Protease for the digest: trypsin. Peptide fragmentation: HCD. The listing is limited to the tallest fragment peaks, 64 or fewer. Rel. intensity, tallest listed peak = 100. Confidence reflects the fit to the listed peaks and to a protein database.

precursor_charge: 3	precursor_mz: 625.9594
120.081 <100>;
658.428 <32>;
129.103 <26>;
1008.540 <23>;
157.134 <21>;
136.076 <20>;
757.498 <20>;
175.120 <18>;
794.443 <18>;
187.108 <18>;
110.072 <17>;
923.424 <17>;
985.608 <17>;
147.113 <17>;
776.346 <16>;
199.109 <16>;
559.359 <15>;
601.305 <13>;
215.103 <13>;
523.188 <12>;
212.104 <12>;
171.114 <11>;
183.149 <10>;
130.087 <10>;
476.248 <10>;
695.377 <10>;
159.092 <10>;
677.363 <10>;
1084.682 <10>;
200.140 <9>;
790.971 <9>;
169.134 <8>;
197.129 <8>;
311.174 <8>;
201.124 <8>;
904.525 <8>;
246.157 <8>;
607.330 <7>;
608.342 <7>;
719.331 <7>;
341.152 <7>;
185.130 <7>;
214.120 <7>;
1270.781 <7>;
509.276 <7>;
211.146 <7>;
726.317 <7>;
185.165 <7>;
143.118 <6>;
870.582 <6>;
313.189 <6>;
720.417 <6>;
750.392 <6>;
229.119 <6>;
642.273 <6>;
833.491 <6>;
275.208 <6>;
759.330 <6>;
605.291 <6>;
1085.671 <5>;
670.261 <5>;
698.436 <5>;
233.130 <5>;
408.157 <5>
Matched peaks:
175.120  y1 +R
246.157  y2 +A
476.248  y4 +TE
605.291  y5 +E
719.331  y6 +N
923.424  y8 +FG
185.130  b2 +AL
759.330  y7-NH3
157.134  a2
408.157  PYM(ox) internal
523.188  PYM(ox)D internal
670.261  PYM(ox)DF internal
120.081  imm F
136.076  imm Y
Rank 1: ALPYM(ox)DFVFGNETEAR
How sure: 99%
Could also be: none found
Modifications: oxidation on M5 | Calculated monoisotopic mass: 1874.8509 Da | Error: +2.9 ppm | Share of listed intensity explained: 31% | Backbone bonds with an ion: 7 of 15 | Observed mass: 1874.856 Da | Order not fixed by the main ion series: A1-L2, P3-V8, F9-G10, T13-E14
Probably co-isolated: VPTPNVSVVDLVVNVAKK, charge 3, m/z 626.71; its peaks: y1 147.113, b2 197.129, y2 275.208, b5 509.276, y5 559.359, b6 608.342, y6 658.428, b7 695.377, y7 757.498, b8 794.443, y8 870.582, y9 985.608, b10 1008.540, y10 1084.682, y12 1270.781